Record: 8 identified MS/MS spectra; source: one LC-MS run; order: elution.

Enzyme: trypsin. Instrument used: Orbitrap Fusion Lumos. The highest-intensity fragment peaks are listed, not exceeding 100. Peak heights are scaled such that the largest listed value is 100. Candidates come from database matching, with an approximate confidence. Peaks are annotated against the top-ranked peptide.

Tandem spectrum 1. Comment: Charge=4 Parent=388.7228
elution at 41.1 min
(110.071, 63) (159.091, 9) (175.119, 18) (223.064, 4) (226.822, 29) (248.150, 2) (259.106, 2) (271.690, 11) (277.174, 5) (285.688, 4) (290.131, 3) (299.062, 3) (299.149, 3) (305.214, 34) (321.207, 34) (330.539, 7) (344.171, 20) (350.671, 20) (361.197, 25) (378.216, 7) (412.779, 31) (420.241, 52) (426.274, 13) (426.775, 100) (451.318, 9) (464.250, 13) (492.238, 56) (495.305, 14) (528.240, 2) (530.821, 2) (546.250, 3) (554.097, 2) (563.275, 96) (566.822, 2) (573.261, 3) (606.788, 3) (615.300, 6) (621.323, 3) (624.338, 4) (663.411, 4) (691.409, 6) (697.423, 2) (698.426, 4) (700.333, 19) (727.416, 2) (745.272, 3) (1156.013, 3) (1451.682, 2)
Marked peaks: 110.071 (imm H), 159.091 (imm W), 175.119 (y1), 305.214 (cleaved tag), 330.539 (b3+++), 344.171 (y2-NH3), 350.671 (y5++), 361.197 (y2), 378.216 (y6+++), 420.241 (b1), 426.775 (b2++), 492.238 (y3), 495.305 (b3++), 530.821 (b4++), 546.250 (y4-NH3), 563.275 (y4), 566.822 (y6++), 700.333 (y5)
Matches:
- [TMTpro]-DK[TMTpro]HAMWR (0.99)
Cleavages seen: 6 of 6; Stretches of unproven order: none

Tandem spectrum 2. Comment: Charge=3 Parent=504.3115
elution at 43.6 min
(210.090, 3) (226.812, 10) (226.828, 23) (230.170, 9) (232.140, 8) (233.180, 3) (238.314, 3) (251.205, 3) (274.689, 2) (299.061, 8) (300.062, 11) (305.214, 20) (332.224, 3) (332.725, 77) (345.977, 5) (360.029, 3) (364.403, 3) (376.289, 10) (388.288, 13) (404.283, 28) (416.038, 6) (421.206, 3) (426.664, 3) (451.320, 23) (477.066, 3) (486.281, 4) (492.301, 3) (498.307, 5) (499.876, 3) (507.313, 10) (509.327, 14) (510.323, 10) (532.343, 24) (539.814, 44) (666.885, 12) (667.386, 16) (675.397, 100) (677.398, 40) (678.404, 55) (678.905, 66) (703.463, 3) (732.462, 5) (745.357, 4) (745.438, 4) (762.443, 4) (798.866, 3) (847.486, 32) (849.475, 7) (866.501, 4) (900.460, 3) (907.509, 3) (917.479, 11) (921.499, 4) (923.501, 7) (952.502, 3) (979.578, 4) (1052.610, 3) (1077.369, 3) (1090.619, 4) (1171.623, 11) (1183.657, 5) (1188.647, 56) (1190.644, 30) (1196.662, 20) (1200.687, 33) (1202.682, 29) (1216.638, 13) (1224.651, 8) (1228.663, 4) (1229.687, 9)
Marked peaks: 305.214 (cleaved tag), 332.725 (y3++), 376.289 (a1), 404.283 (b1), 451.320 (y1), 498.307 (parent-H2O+++), 532.343 (b2), 732.462 (b4), 762.443 (y4-NH3), 847.486 (b5), 849.475 (y5-NH3), 866.501 (y5), 979.578 (y6), 1090.619 (y7-NH3)
Matches:
- [TMTpro]-VQLSDGRK[TMTpro] (0.98)
Cleavages seen: 6 of 7; Stretches of unproven order: G6-R7

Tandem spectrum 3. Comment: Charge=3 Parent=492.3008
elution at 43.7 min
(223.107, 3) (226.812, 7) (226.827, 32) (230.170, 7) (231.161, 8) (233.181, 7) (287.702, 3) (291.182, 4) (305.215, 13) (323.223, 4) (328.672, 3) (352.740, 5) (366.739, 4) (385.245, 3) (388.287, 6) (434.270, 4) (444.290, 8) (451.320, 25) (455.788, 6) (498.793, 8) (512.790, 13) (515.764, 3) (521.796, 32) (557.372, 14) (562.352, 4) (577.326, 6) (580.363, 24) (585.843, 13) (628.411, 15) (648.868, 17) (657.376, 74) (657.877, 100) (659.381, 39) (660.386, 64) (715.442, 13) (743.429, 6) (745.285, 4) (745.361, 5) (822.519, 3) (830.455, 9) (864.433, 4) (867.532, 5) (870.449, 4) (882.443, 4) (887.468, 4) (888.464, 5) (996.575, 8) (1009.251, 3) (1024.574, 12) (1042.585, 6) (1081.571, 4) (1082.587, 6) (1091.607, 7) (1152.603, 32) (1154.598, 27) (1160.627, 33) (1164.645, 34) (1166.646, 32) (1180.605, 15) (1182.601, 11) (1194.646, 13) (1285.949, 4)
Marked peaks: 231.161 (b1++), 287.702 (b2++), 305.215 (cleaved tag), 323.223 (b3++), 366.739 (b4++), 451.320 (y1), 498.793 (y6-H2O++), 512.790 (b6++), 557.372 (b2-NH3), 562.352 (y2-H2O), 580.363 (y2), 628.411 (b3-NH3), 715.442 (b4-NH3), 743.429 (y3), 830.455 (y4), 996.575 (y6-H2O), 1024.574 (b6)
Matches:
- [TMTpro]-RLASYEK[TMTpro] (0.99)
Cleavages seen: 6 of 6; Stretches of unproven order: none

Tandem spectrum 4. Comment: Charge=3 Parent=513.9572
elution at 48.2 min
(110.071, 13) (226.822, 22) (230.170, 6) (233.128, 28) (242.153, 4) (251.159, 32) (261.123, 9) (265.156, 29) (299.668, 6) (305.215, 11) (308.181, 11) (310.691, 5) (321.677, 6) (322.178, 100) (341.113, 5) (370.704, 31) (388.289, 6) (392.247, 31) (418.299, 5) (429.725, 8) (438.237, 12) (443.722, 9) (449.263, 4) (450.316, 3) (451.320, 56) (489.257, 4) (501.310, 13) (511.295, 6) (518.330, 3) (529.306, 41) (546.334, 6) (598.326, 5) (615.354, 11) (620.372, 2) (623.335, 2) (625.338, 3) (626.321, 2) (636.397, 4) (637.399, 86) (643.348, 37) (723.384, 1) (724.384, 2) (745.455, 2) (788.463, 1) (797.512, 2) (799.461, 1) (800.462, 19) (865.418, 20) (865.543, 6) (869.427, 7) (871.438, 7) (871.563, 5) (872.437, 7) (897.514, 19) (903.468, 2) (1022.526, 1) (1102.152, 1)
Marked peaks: 110.071 (imm H), 233.128 (int. PY-CO), 261.123 (int. PY), 265.156 (b2++), 305.215 (cleaved tag), 310.691 (y2-NH3++), 322.178 (b3++), 370.704 (b4++), 392.247 (b1), 443.722 (b5-NH3++), 449.263 (y4++), 451.320 (y1), 501.310 (a2), 511.295 (b2-H2O), 529.306 (b2), 615.354 (a3), 620.372 (y2-NH3), 625.338 (b3-H2O), 626.321 (b3-NH3), 637.399 (y2), 643.348 (b3), 800.462 (y3), 897.514 (y4), 903.468 (b5)
Matches:
- [TMTpro]-SHNPYWK[TMTpro] (0.99)
Cleavages seen: 6 of 6; Stretches of unproven order: none

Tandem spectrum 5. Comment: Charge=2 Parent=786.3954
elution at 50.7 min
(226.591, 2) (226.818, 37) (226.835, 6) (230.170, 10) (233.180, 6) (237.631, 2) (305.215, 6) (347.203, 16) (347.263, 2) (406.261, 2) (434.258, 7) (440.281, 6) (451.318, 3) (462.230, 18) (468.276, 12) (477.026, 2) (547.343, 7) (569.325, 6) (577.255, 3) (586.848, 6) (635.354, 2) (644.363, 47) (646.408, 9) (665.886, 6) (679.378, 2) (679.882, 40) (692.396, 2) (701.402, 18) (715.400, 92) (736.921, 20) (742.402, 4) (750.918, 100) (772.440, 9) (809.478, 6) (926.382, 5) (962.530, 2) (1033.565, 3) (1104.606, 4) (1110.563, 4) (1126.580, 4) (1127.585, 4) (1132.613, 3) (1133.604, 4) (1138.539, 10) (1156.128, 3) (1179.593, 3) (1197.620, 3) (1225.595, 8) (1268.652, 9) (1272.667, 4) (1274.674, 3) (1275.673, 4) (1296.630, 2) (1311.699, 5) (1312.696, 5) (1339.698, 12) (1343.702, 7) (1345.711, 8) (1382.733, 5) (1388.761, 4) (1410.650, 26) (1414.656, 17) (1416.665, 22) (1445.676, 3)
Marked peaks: 305.215 (cleaved tag), 347.203 (y3), 406.261 (a1), 434.258 (b1), 462.230 (y4), 547.343 (b2), 577.255 (y5), 646.408 (b3), 809.478 (b4), 926.382 (y8), 1110.563 (b7), 1138.539 (y10), 1225.595 (b8), 1296.630 (b9)
Matches:
- [TMTpro]-ELVYGEDDATR (0.90)
Cleavages seen: 8 of 10; Stretches of unproven order: G5-E6, T10-R11

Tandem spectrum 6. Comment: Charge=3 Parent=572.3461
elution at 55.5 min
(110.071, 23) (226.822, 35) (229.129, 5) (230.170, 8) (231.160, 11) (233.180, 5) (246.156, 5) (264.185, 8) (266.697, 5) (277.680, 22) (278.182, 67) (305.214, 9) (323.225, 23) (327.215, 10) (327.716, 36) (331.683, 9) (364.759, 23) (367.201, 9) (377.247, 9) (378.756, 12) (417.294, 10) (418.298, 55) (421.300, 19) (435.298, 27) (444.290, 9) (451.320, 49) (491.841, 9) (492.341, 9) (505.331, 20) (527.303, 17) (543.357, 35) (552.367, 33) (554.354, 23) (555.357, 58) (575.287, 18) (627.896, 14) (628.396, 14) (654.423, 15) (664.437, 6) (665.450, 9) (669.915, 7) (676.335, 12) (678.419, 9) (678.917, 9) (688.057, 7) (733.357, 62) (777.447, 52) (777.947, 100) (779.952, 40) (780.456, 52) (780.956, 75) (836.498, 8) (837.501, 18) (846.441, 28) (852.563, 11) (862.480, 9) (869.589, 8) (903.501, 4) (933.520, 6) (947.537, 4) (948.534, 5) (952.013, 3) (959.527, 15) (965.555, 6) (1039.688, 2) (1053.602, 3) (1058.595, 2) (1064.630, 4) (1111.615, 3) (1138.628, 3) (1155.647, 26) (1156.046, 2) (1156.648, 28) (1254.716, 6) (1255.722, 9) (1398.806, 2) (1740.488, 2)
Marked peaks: 229.129 (y2-NH3), 231.160 (b1++), 246.156 (y2), 305.214 (cleaved tag), 378.756 (b4++), 435.298 (b5++), 491.841 (b6++), 492.341 (b6++ M+1), 543.357 (b2-NH3), 575.287 (y6), 627.896 (b10++), 628.396 (b10++ M+1), 676.335 (y7), 678.419 (b11++), 678.917 (b11++ M+1), 733.357 (y8), 846.441 (y9), 852.563 (b5-NH3), 869.589 (b5), 959.527 (y10), 1039.688 (b7), 1058.595 (y11), 1138.628 (y12-NH3), 1155.647 (y12), 1156.648 (y12 M+1), 1254.716 (y13), 1255.722 (y13 M+1)
Matches:
- [TMTpro]-RVPVLIGTGGTNAR (0.99)
Cleavages seen: 11 of 13; Stretches of unproven order: A13-R14

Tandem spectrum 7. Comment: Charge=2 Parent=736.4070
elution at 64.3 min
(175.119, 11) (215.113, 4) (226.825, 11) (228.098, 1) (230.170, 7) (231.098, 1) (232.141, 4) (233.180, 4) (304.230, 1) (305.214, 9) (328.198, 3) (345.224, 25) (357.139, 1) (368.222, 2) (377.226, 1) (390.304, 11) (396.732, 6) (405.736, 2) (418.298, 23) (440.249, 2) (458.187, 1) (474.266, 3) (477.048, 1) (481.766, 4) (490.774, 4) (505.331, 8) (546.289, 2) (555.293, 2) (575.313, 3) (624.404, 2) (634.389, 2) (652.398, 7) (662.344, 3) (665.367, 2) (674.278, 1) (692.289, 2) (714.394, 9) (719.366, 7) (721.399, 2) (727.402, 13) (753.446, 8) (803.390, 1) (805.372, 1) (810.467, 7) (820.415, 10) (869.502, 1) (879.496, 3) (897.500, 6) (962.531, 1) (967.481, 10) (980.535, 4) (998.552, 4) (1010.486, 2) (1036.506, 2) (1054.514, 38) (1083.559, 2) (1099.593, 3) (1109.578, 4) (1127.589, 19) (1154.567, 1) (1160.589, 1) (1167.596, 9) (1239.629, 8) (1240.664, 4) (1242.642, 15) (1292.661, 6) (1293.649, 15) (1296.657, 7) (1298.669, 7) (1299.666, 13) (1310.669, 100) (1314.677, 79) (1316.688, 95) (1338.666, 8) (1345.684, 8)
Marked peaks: 175.119 (y1), 215.113 (y2-NH3), 232.141 (y2), 305.214 (cleaved tag), 328.198 (y3-NH3), 345.224 (y3), 390.304 (a1), 418.298 (b1), 474.266 (y4), 505.331 (b2), 575.313 (y5), 624.404 (a3), 634.389 (b3-H2O), 652.398 (b3), 662.344 (y6), 719.366 (y7), 727.402 (parent-H2O++), 753.446 (b4), 803.390 (y8-NH3), 810.467 (b5), 820.415 (y8), 869.502 (a6), 879.496 (b6-H2O), 897.500 (b6), 967.481 (y9), 980.535 (b7-H2O), 998.552 (b7), 1036.506 (y10-H2O), 1054.514 (y10), 1099.593 (a8), 1109.578 (b8-H2O), 1127.589 (b8), 1240.664 (b9)
Matches:
- [TMTpro]-LSFTGSTEIGR (0.99)
Cleavages seen: 10 of 10; Stretches of unproven order: none

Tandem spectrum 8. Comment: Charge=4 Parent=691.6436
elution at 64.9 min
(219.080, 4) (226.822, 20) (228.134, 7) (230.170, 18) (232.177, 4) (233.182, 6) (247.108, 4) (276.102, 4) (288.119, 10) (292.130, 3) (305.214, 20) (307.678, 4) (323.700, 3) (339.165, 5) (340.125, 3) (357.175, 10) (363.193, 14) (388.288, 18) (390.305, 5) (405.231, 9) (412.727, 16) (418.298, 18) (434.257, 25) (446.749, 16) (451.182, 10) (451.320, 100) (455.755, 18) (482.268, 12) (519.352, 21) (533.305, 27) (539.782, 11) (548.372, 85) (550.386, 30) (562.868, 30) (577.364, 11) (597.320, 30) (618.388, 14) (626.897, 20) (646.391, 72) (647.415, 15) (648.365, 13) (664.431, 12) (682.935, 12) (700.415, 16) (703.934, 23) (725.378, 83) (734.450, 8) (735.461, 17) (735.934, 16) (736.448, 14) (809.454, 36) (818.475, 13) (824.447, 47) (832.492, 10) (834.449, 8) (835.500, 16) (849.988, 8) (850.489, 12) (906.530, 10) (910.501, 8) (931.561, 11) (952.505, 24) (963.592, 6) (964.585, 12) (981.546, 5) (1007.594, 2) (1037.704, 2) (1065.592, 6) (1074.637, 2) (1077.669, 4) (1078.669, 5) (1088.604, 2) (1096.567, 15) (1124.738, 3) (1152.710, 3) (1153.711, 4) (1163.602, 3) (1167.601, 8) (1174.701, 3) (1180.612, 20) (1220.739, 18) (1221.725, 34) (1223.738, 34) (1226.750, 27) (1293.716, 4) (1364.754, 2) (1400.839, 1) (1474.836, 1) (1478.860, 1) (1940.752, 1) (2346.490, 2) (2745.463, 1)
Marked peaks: 219.080 (int. AM[Oxidation]), 228.134 (int. QV), 276.102 (int. M[Oxidation]Q), 292.130 (int. YQ), 305.214 (cleaved tag), 357.175 (int. QLD), 434.257 (b1), 451.320 (y1), 519.352 (y4++), 548.372 (y2), 562.868 (y5++), 577.364 (int. SGK[TMTpro]), 597.320 (b2), 618.388 (y6-NH3++), 626.897 (y6++), 700.415 (y7++), 703.934 (y8-CH4SO++), 725.378 (b3), 735.934 (y8++), 824.447 (b4), 849.988 (y10++), 850.489 (y10++ M+1), 906.530 (y11++), 952.505 (b5), 1037.704 (y4), 1065.592 (b6), 1124.738 (y5), 1180.612 (b7)
Matches:
- [TMTpro]-EYQVQLDIAM[Oxidation]QSGK[TMTpro]PK[TMTpro] (0.99)
Cleavages seen: 14 of 15; Stretches of unproven order: G13-K14